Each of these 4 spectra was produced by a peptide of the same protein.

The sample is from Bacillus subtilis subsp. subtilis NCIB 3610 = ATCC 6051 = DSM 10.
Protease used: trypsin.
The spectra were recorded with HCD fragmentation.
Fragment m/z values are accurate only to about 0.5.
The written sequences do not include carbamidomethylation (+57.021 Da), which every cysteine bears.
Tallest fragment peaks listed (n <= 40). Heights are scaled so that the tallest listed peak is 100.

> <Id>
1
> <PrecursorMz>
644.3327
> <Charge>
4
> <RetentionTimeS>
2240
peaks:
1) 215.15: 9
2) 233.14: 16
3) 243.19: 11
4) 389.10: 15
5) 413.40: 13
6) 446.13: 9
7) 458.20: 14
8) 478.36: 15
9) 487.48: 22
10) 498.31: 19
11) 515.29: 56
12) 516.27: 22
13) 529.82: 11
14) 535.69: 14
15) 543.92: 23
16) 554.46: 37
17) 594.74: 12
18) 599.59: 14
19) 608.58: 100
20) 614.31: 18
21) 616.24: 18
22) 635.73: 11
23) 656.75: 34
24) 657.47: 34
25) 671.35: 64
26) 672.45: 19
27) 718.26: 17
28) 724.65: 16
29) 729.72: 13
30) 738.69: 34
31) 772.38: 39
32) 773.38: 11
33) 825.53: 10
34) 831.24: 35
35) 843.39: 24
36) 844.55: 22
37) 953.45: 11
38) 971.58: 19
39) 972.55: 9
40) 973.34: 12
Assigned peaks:
m/z 458.20: y4
m/z 515.29: y5
m/z 614.31: y6
m/z 671.35: y7
m/z 772.38: y8
m/z 843.39: y9
m/z 971.58: y11
m/z 243.19: b2
m/z 718.26: b6
m/z 973.34: b9
m/z 543.92: b10^2+
m/z 608.58: b11^2+
m/z 656.75: b12^2+
m/z 738.69: b13^2+
m/z 831.24: b15^2+
m/z 554.46: b15^3+
m/z 825.53: y9-H2O
m/z 953.45: y11-H2O
m/z 215.15: a2
m/z 516.27: y5 M+1
m/z 672.45: y7 M+1
m/z 773.38: y8 M+1
m/z 972.55: y11 M+1
Best candidate: IESHNHPSALEPYQGAATGVGGIIR (confidence 0.99)

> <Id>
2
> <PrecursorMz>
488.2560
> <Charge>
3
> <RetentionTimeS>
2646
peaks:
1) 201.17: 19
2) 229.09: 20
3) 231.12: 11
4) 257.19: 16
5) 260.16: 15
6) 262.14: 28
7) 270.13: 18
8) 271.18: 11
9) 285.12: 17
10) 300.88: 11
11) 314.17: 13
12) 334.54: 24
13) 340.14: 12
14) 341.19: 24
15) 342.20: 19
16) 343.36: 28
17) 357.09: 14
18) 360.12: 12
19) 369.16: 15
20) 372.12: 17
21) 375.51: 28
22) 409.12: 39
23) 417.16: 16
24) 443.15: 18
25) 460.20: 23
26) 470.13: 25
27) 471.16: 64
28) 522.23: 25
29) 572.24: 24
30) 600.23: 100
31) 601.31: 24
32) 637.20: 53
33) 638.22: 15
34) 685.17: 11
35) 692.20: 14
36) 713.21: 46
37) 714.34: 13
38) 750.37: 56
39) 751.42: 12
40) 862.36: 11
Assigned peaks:
m/z 262.14: y2
m/z 409.12: y3
m/z 522.23: y4
m/z 637.20: y5
m/z 750.37: y6
m/z 375.51: y6^2+
m/z 600.23: b5
m/z 300.88: b5^2+
m/z 713.21: b6
m/z 357.09: b6^2+
m/z 443.15: a4
m/z 572.24: a5
m/z 471.16: b4 or b8^2+
m/z 638.22: y5 M+1
m/z 714.34: b6 M+1
m/z 751.42: y6 M+1
Best candidate: GREQEIIDIFDK (confidence 0.99)

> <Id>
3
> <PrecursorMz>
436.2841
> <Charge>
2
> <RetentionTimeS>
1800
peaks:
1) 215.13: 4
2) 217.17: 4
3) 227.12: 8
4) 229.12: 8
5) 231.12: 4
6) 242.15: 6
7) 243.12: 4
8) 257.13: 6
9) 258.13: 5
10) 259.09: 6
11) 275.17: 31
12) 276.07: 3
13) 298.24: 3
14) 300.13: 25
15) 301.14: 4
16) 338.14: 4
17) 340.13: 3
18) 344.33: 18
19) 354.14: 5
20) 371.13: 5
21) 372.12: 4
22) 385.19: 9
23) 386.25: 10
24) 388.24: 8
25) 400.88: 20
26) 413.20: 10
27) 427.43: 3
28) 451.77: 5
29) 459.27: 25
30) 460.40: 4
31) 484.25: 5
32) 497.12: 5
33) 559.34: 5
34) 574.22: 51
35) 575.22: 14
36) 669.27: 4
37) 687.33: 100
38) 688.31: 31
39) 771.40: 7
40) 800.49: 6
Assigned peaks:
m/z 275.17: y2
m/z 388.24: y3
m/z 459.27: y4
m/z 574.22: y5
m/z 687.33: y6
m/z 344.33: y6^2+
m/z 800.49: y7
m/z 400.88: y7^2+
m/z 298.24: b3
m/z 413.20: b4
m/z 484.25: b5
m/z 257.13: y2-H2O
m/z 371.13: y3-NH3
m/z 385.19: a4
m/z 460.40: y4 M+1
m/z 575.22: y5 M+1
m/z 688.31: y6 M+1
Best candidate: ALLDAIKK (confidence 0.99)

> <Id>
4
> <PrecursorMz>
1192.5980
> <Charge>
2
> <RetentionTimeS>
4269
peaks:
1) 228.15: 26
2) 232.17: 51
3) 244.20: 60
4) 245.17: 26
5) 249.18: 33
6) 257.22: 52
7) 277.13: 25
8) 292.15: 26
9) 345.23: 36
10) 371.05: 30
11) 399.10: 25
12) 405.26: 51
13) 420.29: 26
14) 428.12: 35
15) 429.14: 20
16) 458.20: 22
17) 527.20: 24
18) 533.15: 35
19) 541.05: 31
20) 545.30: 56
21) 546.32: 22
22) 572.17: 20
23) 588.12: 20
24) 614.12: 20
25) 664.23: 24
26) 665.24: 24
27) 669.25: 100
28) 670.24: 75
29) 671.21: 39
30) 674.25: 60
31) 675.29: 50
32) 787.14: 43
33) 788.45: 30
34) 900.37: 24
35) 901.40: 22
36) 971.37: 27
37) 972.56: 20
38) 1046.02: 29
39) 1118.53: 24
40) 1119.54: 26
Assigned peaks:
m/z 232.17: y2
m/z 345.23: y3
m/z 458.20: y4
m/z 545.30: y5
m/z 674.25: y6
m/z 787.14: y7
m/z 900.37: y8
m/z 971.37: y9
m/z 1118.53: y10
m/z 277.13: b2
m/z 405.26: b3
m/z 533.15: b4
m/z 664.23: b5
m/z 527.20: y5-H2O
m/z 1119.54: b10-H2O
m/z 249.18: a2
m/z 546.32: y5 M+1
m/z 972.56: y9 M+1
Best candidate: LYQQMGVSDDEFALIESILGR (confidence 0.99)

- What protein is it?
  Phosphoribosylformylglycinamidine synthase subunit PurL (purL, P12042).

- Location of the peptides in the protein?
  LYQQMGVSDDEFALIESILGR (17-37), IESHNHPSALEPYQGAATGVGGIIR (97-121), GREQEIIDIFDK (329-340), ALLDAIKK (621-628).

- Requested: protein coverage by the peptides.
  The sequence coverage is 66 of 742 residues, equal to 9%.